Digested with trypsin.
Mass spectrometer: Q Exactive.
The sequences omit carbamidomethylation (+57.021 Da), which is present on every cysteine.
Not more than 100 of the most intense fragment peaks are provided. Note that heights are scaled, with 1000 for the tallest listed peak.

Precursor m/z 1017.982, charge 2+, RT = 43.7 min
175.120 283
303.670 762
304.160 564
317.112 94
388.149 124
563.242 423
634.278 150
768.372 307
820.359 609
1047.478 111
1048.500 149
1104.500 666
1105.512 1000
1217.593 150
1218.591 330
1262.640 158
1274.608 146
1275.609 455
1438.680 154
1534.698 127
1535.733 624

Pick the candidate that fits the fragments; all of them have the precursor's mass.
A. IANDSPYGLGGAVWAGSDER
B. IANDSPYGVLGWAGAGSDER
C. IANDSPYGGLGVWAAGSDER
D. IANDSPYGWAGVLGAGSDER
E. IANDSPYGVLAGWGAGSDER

Answer: A
Matched b and y ions by option: 10 for A, 7 for B, 8 for C, 7 for D and 7 for E.

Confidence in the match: 0.99
Peak assignments:
175.120  y(1)
304.160  y(2)
563.242  y(5)
634.278  y(6)
820.359  y(7)
1047.478  y(10)
1104.500  y(11)
1217.593  y(12)
1274.608  y(13)
1534.698  y(15)